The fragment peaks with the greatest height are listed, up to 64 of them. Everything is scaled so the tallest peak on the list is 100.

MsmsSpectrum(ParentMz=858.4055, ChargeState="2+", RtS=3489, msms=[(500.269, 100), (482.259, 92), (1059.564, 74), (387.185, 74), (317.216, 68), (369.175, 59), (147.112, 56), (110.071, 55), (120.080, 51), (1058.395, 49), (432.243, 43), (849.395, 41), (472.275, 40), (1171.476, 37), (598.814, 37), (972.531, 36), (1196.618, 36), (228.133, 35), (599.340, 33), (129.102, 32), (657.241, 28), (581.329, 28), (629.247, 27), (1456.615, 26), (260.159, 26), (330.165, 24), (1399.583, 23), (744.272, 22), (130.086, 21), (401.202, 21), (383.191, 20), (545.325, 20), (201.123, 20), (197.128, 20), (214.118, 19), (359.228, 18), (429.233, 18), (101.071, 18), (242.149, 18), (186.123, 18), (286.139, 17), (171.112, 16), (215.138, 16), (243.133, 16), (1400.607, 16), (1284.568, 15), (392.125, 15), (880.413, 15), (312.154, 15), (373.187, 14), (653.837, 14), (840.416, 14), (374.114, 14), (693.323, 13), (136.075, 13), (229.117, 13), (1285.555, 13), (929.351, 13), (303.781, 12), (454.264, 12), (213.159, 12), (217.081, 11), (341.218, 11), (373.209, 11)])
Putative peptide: C[Pyro-carbamidomethyl]TFQHSGQELIDGLK
Est. probability: 0.70
Alternatives: other, probability 0.30
Precursor neutral mass: 1714.796 Da
Peak assignments: Q immonium = 101.071, H immonium = 110.071, F immonium = 120.080, y(1)-H2O = 129.102, y(1)-NH3 = 130.086, y(1) = 147.112, int(GL) = 171.112, int(ID-CO) = 201.123, int(EL-CO) = 215.138, int(ID) = 229.117, int(EL) = 243.133, int(IDG) = 286.139, y(3) = 317.216, b(3)-H2O = 374.114, b(3) = 392.125, y(4) = 432.243, y(5) = 545.325, y(11)^2+ = 598.814, a(5) = 629.247, y(12)-H2O^2+ = 653.837, b(5) = 657.241, b(6) = 744.272, parent-H2O^2+ = 849.395, b(8) = 929.351, y(9) = 972.531, b(9) = 1058.395, y(10) = 1059.564, b(10) = 1171.476, y(11) = 1196.618, b(11) = 1284.568, b(12) = 1399.583, b(13) = 1456.615

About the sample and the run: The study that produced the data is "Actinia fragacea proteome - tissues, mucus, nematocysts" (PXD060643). Sample organism: Actinia fragacea. The sample: extract: SDT buffer protein extract, trypsin digest. Proteolytic enzyme: trypsin. For these measurements the instrument was Q Exactive HF and fragmentation was done by HCD.